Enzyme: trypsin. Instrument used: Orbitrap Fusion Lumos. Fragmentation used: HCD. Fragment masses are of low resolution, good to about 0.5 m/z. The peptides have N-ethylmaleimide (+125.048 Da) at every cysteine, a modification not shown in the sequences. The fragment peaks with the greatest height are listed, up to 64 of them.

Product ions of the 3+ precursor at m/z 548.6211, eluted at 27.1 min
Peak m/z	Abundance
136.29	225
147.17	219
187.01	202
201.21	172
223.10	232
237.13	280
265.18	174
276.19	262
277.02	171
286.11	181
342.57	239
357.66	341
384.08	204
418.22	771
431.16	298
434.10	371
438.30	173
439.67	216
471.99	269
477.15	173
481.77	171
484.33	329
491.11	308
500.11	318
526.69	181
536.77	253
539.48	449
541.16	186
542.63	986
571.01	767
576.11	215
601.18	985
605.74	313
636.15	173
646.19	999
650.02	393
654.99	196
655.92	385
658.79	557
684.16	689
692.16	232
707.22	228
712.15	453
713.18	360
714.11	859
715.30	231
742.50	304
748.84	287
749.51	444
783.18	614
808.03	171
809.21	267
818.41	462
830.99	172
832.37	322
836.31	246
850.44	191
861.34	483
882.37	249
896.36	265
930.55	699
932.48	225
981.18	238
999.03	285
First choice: RDNSQLFVLHATDK [near certain]
Elemental formula: C71H114N22O23
Share of listed intensity explained: 43%
Bonds covered: 9 of 13
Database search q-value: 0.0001
Stretches of unproven order: R1-S4, A11-T12
Fragment assignments:
* 147.17 = y1
* 434.10 = y4
* 571.01 = y5
* 286.11 = y5 2+
* 684.16 = y6
* 783.18 = y7
* 930.55 = y8
* 237.13 = b4 2+
* 601.18 = b5
* 714.11 = b6
* 357.66 = b6 2+
* 861.34 = b7
* 431.16 = b7 2+
* 605.74 = b10 2+
* 692.16 = b12 2+
* 749.51 = b13 2+
* 500.11 = b13 3+
* 342.57 = y6 2+ or y9-H2O 3+
* 542.63 = precursor-H2O 3+
* 715.30 = b6 isotope